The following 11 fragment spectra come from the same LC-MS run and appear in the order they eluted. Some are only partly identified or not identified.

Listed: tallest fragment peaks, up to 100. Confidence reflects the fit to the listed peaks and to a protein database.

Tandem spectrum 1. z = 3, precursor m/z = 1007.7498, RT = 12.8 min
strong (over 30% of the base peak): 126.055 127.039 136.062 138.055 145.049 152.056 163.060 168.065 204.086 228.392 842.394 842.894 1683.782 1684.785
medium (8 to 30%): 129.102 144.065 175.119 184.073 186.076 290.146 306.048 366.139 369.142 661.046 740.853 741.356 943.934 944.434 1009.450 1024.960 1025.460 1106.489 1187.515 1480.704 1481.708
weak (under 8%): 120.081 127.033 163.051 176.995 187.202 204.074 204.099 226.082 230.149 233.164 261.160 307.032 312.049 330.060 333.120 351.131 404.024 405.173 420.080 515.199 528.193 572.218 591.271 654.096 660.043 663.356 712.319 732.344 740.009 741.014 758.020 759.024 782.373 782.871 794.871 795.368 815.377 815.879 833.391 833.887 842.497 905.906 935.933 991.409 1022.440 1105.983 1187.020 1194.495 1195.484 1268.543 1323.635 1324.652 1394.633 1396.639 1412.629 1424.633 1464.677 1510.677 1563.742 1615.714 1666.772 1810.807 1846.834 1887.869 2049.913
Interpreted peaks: 175.119 y1 +R, 290.146 y2 +D, 405.173 y3 +D, 591.271 y5 +SV, 991.409 y9, 261.160 b2 +FL, 233.164 a2, 138.055 ox HexNAc fragment, 144.065 ox HexNAc fragment, 168.065 ox HexNAc-2H2O, 186.076 ox HexNAc-H2O, 204.086 ox HexNAc, 366.139 ox HexHexNAc, 528.193 ox Hex2HexNAc, 740.853 Y0²⁺, 842.394 Y1²⁺, 943.934 Y2²⁺, 1024.960 Y3²⁺, 1105.983 Y4²⁺, 1187.020 Y5²⁺, 1480.704 Y0, 1683.782 Y1, 120.081 F immonium, 741.356 Y0²⁺ iso1, 842.894 Y1²⁺ iso1, 944.434 Y2²⁺ iso1, 1481.708 Y0 iso1, 1684.785 Y1 iso1
Peptide call: FLTKGDN(+1540.53)NSVDDR
Probability correct: 0.90
Bond coverage: 6 of 12

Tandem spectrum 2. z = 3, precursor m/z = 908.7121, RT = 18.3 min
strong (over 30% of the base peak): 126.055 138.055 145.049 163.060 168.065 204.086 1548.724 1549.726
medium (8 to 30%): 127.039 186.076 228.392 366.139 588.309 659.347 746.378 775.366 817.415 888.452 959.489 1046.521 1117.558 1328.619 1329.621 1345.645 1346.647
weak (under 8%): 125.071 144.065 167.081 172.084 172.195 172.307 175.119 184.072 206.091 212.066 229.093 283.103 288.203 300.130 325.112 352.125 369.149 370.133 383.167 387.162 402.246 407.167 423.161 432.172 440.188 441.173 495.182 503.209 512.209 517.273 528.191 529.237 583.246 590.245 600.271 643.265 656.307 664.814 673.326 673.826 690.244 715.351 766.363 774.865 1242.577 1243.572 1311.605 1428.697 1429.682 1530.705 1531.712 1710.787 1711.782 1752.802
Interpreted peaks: 175.119 y1 +R, 288.203 y2 +L, 402.246 y3 +N, 517.273 y4 +D, 588.309 y5 +A, 659.347 y6 +A, 746.378 y7 +S, 817.415 y8 +A, 888.452 y9 +A, 959.489 y10 +A, 1046.521 y11 +S, 1117.558 y12 +A, 229.093 b2 +NN, 300.130 b3 +A, 387.162 b4 +S, 529.237 b6 +AA, 600.271 b7 +A, 212.066 b2-NH3, 283.103 b3-NH3, 369.149 b4-H2O, 370.133 b4-NH3, 440.188 b5-H2O, 441.173 b5-NH3, 512.209 b6-NH3, 583.246 b7-NH3, 138.055 ox HexNAc fragment, 144.065 ox HexNAc fragment, 168.065 ox HexNAc-2H2O, 186.076 ox HexNAc-H2O, 204.086 ox HexNAc, 366.139 ox HexHexNAc, 528.191 ox Hex2HexNAc, 673.326 Y0²⁺, 774.865 Y1²⁺, 1345.645 Y0, 1548.724 Y1, 775.366 Y1²⁺ iso1, 1346.647 Y0 iso1, 1549.726 Y1 iso1
Peptide call: NN(+1378.48)ASAAASAADNLR
Probability correct: 0.90
Bond coverage: 12 of 13

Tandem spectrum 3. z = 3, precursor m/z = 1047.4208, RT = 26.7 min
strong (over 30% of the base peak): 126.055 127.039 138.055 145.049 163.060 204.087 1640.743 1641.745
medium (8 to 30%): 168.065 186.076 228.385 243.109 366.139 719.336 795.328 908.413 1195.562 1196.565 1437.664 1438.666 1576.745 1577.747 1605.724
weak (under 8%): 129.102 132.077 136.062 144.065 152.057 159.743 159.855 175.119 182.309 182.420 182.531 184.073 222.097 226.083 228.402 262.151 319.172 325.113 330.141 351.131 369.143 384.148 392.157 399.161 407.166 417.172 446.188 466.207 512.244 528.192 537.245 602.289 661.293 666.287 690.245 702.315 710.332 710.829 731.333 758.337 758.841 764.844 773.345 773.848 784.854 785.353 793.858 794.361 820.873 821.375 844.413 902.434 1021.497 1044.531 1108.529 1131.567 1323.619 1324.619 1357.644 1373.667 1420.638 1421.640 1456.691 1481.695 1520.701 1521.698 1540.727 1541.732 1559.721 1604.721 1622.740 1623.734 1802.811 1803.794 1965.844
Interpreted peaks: 175.119 y1 +R, 262.151 y2 +S, 319.172 y3 +G, 466.207 y4 +M(+15.99), 537.245 y5 +A, 666.287 y6 +E, 795.328 y7 +E, 908.413 y8 +L, 1021.497 y9 +I, 1108.529 y10 +S, 1195.562 y11 +S, 1323.619 y12 +Q, 243.109 b2 +NQ, 330.141 b3 +S, 417.172 b4 +S, 602.289 y6-CH4SO, 731.333 y7-CH4SO, 844.413 y8-CH4SO, 1044.531 y10-CH4SO, 1131.567 y11-CH4SO, 226.083 b2-NH3, 399.161 b4-H2O, 512.244 b5-H2O, 138.055 ox HexNAc fragment, 144.065 ox HexNAc fragment, 168.065 ox HexNAc-2H2O, 186.076 ox HexNAc-H2O, 204.087 ox HexNAc, 366.139 ox HexHexNAc, 528.192 ox Hex2HexNAc, 719.336 Y0²⁺, 820.873 Y1²⁺, 1437.664 Y0, 1640.743 Y1, 821.375 Y1²⁺ iso1, 1196.565 y11 iso1, 1324.619 y12 iso1, 1438.666 Y0 iso1, 1641.745 Y1 iso1
Peptide call: N(+1702.58)QSSILEEAM(+15.99)GSR
Probability correct: 0.90
Bond coverage: 12 of 12

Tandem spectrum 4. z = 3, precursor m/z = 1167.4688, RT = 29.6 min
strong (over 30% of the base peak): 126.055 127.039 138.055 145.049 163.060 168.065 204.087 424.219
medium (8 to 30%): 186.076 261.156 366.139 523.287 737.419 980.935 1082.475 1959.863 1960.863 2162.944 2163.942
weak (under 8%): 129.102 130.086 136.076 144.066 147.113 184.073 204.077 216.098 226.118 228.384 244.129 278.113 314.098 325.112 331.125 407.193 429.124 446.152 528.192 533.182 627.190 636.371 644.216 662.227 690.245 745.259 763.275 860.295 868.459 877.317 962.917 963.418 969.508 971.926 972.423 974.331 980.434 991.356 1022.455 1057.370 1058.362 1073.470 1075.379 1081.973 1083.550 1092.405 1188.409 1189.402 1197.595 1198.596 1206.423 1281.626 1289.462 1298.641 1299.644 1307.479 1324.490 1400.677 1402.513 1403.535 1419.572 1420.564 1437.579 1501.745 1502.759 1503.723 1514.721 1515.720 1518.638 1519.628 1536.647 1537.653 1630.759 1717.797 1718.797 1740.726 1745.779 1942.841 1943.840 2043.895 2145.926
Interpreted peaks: 147.113 y1 +K, 261.156 y2 +N, 424.219 y3 +Y, 523.287 y4 +V, 636.371 y5 +L, 737.419 y6 +T, 868.459 y7 +M, 969.508 y8 +T, 1083.550 y9 +N, 1197.595 y10 +N, 1298.641 y11 +T, 1514.721 y13 +SE, 216.098 b2 +TN, 331.125 b3 +D, 446.152 b4 +D, 533.182 b5 +S, 662.227 b6 +E, 763.275 b7 +T, 877.317 b8 +N, 991.356 b9 +N, 1092.405 b10 +T, 1324.490 b12 +MT, 1437.579 b13 +L, 1536.647 b14 +V, 129.102 y1-H2O, 130.086 y1-NH3, 244.129 y2-NH3, 407.193 y3-NH3, 314.098 b3-NH3, 429.124 b4-NH3, 644.216 b6-H2O, 745.259 b7-H2O, 860.295 b8-NH3, 974.331 b9-NH3, 1075.379 b10-NH3, 1206.423 b11-NH3, 1307.479 b12-NH3, 1419.572 b13-H2O, 1420.564 b13-NH3, 1518.638 b14-H2O, 1519.628 b14-NH3, 138.055 ox HexNAc fragment, 144.066 ox HexNAc fragment, 168.065 ox HexNAc-2H2O, 186.076 ox HexNAc-H2O, 204.087 ox HexNAc, 366.139 ox HexHexNAc, 528.192 ox Hex2HexNAc, 980.434 Y0²⁺, 1081.973 Y1²⁺, 1959.863 Y0, 2162.944 Y1, 278.113 int. YN, 136.076 Y immonium, 980.935 Y0²⁺ iso1, 1082.475 Y1²⁺ iso1, 1198.596 y10 iso1, 1299.644 y11 iso1, 1515.720 y13 iso1, 1537.653 b14 iso1, 1960.863 Y0 iso1, 2163.942 Y1 iso1
Peptide call: TNDDSETN(+1540.53)NTMTLVYNK
Probability correct: 0.90
Bond coverage: 15 of 16

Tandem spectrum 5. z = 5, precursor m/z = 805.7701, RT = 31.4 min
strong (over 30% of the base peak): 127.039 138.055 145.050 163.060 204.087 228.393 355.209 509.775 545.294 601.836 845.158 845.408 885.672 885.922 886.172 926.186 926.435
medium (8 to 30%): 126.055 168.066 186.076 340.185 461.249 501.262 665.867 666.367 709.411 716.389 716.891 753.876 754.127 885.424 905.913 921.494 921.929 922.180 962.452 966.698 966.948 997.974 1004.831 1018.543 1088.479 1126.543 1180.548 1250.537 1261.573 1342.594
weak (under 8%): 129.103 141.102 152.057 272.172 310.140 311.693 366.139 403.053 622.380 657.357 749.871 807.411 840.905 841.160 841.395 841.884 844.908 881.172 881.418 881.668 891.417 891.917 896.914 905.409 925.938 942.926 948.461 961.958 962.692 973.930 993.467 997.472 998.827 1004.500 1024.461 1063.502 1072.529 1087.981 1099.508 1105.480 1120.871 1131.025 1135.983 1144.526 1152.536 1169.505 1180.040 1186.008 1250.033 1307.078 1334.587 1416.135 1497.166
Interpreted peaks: 272.172 y2 +PR, 622.380 y5 +PPR, 311.693 y5²⁺, 709.411 y6 +S, 355.209 y6²⁺, 921.494 y8 +PD, 461.249 y8²⁺, 1018.543 y9 +P, 509.775 y9²⁺, 340.185 y9³⁺, 545.294 y10²⁺ +A, 601.836 y11²⁺ +L, 665.867 y12²⁺ +Q, 716.389 y13²⁺ +T, 807.411 y7-NH3, 501.262 y9-NH3²⁺, 657.357 y12-NH3²⁺, 138.055 ox HexNAc fragment, 168.066 ox HexNAc-2H2O, 186.076 ox HexNAc-H2O, 204.087 ox HexNAc, 366.139 ox HexHexNAc, 844.908 Y3⁴⁺, 885.424 Y4⁴⁺, 925.938 Y5⁴⁺, 1004.500 Y1³⁺, 310.140 int. PPD, 666.367 y12²⁺ iso1, 716.891 y13²⁺ iso1
Peptide call: RRGEEN(+1216.42)VTFC(+57.02)QTQLAPPDSPPRPR
Probability correct: 0.90
Bond coverage: 9 of 23

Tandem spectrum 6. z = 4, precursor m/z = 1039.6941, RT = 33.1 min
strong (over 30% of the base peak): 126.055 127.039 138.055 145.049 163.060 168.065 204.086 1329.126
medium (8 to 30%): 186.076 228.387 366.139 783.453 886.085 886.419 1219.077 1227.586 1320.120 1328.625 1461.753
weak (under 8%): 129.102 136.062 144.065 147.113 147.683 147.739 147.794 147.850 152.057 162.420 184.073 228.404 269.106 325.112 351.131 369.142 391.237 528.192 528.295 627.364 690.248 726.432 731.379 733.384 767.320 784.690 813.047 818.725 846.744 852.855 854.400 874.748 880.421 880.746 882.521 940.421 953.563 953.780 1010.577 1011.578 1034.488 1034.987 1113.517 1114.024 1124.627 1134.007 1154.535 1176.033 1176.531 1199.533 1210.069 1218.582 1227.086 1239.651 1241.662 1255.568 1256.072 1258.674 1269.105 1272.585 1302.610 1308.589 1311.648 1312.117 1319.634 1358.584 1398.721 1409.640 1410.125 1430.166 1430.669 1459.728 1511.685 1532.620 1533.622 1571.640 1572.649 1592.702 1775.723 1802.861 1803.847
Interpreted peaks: 147.113 y1 +K, 391.237 y3 +MI, 528.295 y4 +H, 627.364 y5 +V, 726.432 y6 +V, 783.453 y7 +G, 882.521 y8 +V, 953.563 y9 +A, 1010.577 y10 +G, 1124.627 y11 +N, 1239.651 y12 +D, 1802.861 y18, 1034.488 y20²⁺ +HQ, 1113.517 y22²⁺ +GT, 1571.640 b16, 129.102 y1-H2O, 138.055 ox HexNAc fragment, 144.065 ox HexNAc fragment, 168.065 ox HexNAc-2H2O, 186.076 ox HexNAc-H2O, 204.086 ox HexNAc, 366.139 ox HexHexNAc, 528.192 ox Hex2HexNAc, 886.085 Y1³⁺, 953.780 Y2³⁺, 1227.086 Y0²⁺, 1328.625 Y1²⁺, 1430.166 Y2²⁺, 886.419 Y1³⁺ iso1, 1011.578 y10 iso1, 1034.987 y20²⁺ iso1, 1227.586 Y0²⁺ iso1, 1430.669 Y2²⁺ iso1, 1572.649 b16 iso1
Peptide call: LN(+1702.58)GTHQTGC(+57.02)SSADNGAVGVVHMIK
Probability correct: 0.90
Bond coverage: 14 of 23

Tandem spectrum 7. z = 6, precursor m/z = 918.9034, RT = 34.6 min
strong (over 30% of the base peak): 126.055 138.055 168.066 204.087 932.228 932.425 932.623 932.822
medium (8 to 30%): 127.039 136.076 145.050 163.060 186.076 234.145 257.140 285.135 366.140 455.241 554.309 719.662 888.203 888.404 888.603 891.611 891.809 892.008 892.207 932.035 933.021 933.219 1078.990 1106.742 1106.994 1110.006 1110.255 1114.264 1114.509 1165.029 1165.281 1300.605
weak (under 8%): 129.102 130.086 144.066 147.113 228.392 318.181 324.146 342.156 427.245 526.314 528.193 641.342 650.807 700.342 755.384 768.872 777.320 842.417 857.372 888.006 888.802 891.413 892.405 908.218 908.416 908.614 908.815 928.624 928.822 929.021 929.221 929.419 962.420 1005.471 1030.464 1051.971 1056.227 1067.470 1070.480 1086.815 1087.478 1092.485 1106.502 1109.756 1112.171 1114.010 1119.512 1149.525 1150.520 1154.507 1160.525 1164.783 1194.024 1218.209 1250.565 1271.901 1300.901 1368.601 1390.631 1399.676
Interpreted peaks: 147.113 y1 +K, 234.145 y2 +S, 777.320 y7, 1300.605 y12, 650.807 y12²⁺, 1399.676 y13 +V, 700.342 y13²⁺, 768.872 y14²⁺ +H, 1030.464 y18²⁺, 1078.990 y19²⁺ +P, 719.662 y19³⁺, 1112.171 y29³⁺, 285.135 b2 +HF, 342.156 b3 +G, 455.241 b4 +L, 554.309 b5 +V, 641.342 b6 +S, 755.384 b8 +GG, 842.417 b9 +S, 1005.471 b10 +Y, 1092.485 b20²⁺, 129.102 y1-H2O, 130.086 y1-NH3, 1070.480 y19-NH3²⁺, 324.146 b3-H2O, 257.140 a2, 427.245 a4, 526.314 a5, 138.055 ox HexNAc fragment, 144.066 ox HexNAc fragment, 168.066 ox HexNAc-2H2O, 186.076 ox HexNAc-H2O, 204.087 ox HexNAc, 366.140 ox HexHexNAc, 528.193 ox Hex2HexNAc, 891.413 Y0⁵⁺, 1114.010 Y0⁴⁺, 1164.783 Y1⁴⁺, 318.181 int. FGL, 136.076 Y immonium, 891.611 Y0⁵⁺ iso1, 891.809 Y0⁵⁺ iso2, 892.008 Y0⁵⁺ iso3, 1114.264 Y0⁴⁺ iso1, 1114.509 Y0⁴⁺ iso2, 1165.029 Y1⁴⁺ iso1, 1165.281 Y1⁴⁺ iso2
Peptide call: HFGLVSGGSYN(+1054.37)SSQGC(+57.02)RPYEIPPC(+57.02)EHHVPGNRVPC(+57.02)NGDSK via the M+1 peak
Probability correct: 0.90
Bond coverage: 18 of 39
Source protein: Cathepsin B-like (LOC118264335, A0A9R0CXK9)
Position in protein: 170-209
Taxon: Spodoptera frugiperda

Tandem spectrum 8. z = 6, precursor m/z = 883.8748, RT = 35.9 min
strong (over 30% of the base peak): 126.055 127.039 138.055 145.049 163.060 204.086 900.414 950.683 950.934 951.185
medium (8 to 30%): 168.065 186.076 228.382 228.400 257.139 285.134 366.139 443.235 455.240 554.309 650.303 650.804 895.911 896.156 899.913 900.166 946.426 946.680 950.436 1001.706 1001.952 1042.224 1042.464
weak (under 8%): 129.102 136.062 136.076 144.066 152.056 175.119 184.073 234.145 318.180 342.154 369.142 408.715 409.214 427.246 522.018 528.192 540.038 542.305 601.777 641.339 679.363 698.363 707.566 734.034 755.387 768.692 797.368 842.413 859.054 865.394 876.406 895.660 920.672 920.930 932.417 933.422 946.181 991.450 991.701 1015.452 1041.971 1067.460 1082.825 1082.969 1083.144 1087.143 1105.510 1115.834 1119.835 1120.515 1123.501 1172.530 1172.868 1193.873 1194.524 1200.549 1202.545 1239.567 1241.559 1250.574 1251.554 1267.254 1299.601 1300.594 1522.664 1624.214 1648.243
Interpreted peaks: none
Peptide call: unidentified

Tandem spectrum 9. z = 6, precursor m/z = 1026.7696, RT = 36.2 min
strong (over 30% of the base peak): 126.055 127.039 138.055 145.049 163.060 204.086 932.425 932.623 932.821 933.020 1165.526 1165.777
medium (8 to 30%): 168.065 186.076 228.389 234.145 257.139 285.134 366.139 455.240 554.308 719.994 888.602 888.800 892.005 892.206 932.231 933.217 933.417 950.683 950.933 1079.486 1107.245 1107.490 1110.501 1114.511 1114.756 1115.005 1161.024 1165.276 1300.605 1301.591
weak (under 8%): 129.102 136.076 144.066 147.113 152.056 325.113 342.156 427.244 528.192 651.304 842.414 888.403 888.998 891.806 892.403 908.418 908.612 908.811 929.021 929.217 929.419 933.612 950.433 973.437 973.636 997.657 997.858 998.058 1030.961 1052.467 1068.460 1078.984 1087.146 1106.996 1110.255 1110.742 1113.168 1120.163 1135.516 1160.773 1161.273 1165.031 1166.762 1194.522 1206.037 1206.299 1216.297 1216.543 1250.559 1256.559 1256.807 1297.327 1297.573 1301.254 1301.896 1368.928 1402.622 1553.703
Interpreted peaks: none
Peptide call: not identified

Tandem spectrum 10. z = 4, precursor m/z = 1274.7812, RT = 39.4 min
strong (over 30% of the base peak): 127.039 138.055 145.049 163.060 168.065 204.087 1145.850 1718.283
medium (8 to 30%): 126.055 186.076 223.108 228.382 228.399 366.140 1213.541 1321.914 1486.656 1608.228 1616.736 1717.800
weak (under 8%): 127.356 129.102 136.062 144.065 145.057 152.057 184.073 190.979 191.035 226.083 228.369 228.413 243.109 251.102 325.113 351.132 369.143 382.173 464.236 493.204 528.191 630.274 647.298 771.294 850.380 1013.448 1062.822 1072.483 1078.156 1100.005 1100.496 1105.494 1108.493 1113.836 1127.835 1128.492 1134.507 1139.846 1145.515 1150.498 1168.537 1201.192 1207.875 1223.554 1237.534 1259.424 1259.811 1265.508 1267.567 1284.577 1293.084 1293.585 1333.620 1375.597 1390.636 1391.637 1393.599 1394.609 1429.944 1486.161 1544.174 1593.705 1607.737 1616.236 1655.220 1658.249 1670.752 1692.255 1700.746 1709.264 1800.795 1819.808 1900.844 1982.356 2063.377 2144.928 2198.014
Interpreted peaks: 647.298 y6, 251.102 b2 +SY, 493.204 b4 +NQ, 771.294 b6 +YD, 1265.508 b10, 1393.599 b11 +K, 2198.014 b18, 1293.084 b21²⁺ +HSY, 1486.161 b25²⁺, 129.102 y1-H2O, 630.274 y6-NH3, 1375.597 b11-H2O, 1284.577 b21-NH3²⁺, 223.108 a2, 138.055 ox HexNAc fragment, 144.065 ox HexNAc fragment, 168.065 ox HexNAc-2H2O, 186.076 ox HexNAc-H2O, 204.087 ox HexNAc, 366.140 ox HexHexNAc, 528.191 ox Hex2HexNAc, 1145.515 Y1³⁺, 1616.236 Y0²⁺, 1293.585 b21²⁺ iso1, 1394.609 b11 iso1
Peptide call: SYNQYDVEEHKQATYLLDHSYPSSDN(+1864.63)K
Probability correct: 0.90
Bond coverage: 8 of 26
Source protein: UDP-glucose:glycoprotein glucosyltransferase (LOC118262403, A0A9R0CUB4)
Position in protein: 162-188
Taxon: Spodoptera frugiperda

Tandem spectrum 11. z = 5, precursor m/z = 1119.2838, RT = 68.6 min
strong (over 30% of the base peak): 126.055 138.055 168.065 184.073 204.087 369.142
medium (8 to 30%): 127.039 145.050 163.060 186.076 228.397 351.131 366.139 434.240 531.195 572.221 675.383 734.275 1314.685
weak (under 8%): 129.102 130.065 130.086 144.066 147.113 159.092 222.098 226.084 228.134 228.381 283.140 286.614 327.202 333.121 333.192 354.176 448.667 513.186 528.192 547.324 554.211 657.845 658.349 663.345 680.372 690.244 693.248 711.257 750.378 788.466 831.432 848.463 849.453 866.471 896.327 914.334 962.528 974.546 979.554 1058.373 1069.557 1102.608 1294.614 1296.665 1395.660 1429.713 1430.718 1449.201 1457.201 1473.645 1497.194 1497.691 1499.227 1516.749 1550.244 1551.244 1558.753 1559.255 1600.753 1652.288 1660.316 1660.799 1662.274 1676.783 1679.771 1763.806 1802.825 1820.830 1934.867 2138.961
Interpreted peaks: none
Peptide call: unassigned

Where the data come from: The study's record names Spodoptera frugiperda and Trichoplusia ni. Qualitative glycoproteomic survey of the native N-glycoproteome of insect cell lines used for recombinant protein production, looking for non-human glycan features such as phosphorylcholine and glucuronic acid. Whole-cell tryptic digests were enriched for glycopeptides by ion-pairing HILIC, and individual fractions were analysed by LC-MS/MS. These runs are fractions of a single pooled Sf9 sample. Recorded for this sample: strain: Sf9; material: whole cell lysate; medium: IPL-41 medium without additives; time: 4 days; extract: tryptic glycopeptides, IP-HILIC enriched; fraction: IP-HILIC fraction 37. The digestion used trypsin. Run on Orbitrap Exploris 480.